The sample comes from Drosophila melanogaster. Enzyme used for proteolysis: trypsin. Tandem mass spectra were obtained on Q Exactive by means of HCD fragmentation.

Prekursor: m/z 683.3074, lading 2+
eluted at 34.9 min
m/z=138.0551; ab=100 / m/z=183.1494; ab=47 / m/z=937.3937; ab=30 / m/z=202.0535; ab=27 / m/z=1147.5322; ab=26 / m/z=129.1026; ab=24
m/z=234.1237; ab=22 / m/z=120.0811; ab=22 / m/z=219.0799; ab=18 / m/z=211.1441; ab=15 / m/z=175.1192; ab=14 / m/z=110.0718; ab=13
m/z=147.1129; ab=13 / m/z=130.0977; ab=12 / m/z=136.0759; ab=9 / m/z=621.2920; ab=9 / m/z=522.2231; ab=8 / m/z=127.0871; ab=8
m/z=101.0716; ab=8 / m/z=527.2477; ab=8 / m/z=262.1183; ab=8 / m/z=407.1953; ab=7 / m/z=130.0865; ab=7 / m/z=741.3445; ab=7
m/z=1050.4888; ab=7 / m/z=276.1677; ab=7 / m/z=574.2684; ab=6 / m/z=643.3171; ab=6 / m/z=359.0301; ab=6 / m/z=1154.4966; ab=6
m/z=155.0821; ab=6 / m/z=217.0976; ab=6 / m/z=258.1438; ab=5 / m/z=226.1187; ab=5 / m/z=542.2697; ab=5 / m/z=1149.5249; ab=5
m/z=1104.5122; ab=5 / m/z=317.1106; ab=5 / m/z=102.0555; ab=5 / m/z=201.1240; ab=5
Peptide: AM(+15.99)PISNDVDMEK
Match confidence: 0.99
Alternative assignments: nothing close
PTMs: oxidation on M2; Chemical formula: C55H92N14O22S2; Calculated monoisotopic mass: 1364.5952 Da; Share of listed intensity explained: 32%; Backbone bonds with an ion: 6 of 11; Source protein: LD25466p (Dmel\CG5776, Q9VK63); Protein's organism: Drosophila melanogaster; Observed mass: 1364.600 Da
Matched peaks: 937.3937 = y8+; 1147.5322 = y10+; 129.1026 = y1-H2O+; 219.0799 = b2+; 147.1129 = y1+; 621.2920 = y5+; 522.2231 = y4+; 527.2477 = internal PISND; 407.1953 = y3+; 130.0865 = y1-NH3+; 574.2684 = y10++; 155.0821 = b2-CH4SO+; 258.1438 = y2-H2O+; 317.1106 = internal SND; 102.0555 = immonium E